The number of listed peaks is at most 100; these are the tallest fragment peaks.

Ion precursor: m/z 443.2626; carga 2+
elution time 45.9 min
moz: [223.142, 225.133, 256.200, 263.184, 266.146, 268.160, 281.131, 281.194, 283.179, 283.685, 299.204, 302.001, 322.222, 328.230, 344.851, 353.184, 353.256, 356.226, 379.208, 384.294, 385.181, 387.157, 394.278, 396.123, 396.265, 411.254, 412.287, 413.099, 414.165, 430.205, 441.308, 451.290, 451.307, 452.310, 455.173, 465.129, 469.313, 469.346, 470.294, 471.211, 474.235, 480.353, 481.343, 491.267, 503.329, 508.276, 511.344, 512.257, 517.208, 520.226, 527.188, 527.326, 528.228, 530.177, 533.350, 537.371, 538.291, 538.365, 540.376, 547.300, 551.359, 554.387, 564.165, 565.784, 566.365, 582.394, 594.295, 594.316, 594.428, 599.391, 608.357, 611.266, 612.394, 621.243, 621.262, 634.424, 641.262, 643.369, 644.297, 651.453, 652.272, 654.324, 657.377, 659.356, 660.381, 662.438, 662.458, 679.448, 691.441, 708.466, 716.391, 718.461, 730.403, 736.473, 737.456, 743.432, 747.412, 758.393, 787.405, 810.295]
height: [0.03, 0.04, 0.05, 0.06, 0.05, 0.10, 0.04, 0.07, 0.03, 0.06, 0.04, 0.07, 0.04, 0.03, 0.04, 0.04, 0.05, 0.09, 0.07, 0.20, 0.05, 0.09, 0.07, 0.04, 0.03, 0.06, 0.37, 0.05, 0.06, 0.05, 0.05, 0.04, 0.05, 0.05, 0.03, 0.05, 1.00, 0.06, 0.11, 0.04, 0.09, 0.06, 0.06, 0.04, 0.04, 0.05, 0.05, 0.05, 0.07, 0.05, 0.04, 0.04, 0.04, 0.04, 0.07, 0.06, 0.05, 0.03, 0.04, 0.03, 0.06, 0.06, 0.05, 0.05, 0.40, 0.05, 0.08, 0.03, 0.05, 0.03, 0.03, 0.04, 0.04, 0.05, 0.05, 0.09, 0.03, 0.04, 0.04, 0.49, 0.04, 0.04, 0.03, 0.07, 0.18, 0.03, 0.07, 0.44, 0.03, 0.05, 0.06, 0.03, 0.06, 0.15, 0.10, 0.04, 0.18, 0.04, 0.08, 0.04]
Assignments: 474.235 -> y5, 299.204 -> b3, 412.287 -> b4, 469.313 -> b5, 566.365 -> b6, 283.685 -> b6^2+, 679.448 -> b7, 736.473 -> b8, 281.194 -> b3-H2O, 394.278 -> b4-H2O, 451.307 -> b5-H2O, 718.461 -> b8-H2O, 384.294 -> a4, 651.453 -> a7
Peptide: KGLLGPLGM
Estimated confidence: 99%
Other possibilities: none close
Modifications: none; Elemental formula: C40H72N10O10S; Precursor error: -5.3 ppm; Explained intensity: 43%; Bonds covered: 6 of 8; Measured neutral mass: 884.511 Da; Residues whose order the peaks leave open: K1-L3

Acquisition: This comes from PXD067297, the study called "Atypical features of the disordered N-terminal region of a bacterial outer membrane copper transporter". The biological material was derived from Caulobacter vibrioides NA1000. Protease for the digest: trypsin. The instrument used was timsTOF Pro.